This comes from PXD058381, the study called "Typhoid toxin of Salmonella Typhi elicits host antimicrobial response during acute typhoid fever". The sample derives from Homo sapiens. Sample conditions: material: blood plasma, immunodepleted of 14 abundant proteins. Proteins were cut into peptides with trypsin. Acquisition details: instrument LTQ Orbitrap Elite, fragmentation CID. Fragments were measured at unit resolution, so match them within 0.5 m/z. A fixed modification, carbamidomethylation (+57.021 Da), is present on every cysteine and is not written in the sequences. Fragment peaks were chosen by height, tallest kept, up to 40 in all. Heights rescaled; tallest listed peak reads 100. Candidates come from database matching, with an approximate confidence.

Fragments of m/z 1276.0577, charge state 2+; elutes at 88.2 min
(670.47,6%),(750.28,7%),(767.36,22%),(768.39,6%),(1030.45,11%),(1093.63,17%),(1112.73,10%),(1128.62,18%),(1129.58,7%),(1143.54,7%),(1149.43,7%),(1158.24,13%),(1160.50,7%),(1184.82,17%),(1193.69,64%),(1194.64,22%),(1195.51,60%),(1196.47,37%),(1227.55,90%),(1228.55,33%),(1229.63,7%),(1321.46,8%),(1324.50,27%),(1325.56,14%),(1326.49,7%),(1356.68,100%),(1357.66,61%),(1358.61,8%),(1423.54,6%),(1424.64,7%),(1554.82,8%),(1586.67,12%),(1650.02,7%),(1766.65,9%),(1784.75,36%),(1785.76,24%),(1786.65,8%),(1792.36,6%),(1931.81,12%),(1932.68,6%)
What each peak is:
ion	m/z
b6	767.36
b18++	1093.63
b9	1128.62
b9 13C	1129.58
b19++	1158.24
b20++	1193.69
y10	1195.51
y10 13C	1196.47
b10	1227.55
b10 13C	1228.55
y11	1324.50
y11 13C	1325.56
b11	1356.68
b11 13C	1357.66
y12	1423.54
y12 13C	1424.64
b13	1554.82
y13	1586.67
b15-NH3 or y15-H2O	1766.65
y15	1784.75
y15 13C	1785.76
y16	1931.81
y16 13C	1932.68
Peptide call: HQPQEFPTYVEPTNDEICEAF (99%)
PTMs: only the fixed ones
Share of listed intensity explained: 82%
Order not fixed by the main ion series: H1-E5, P7-T8, P12-T13, N14-C18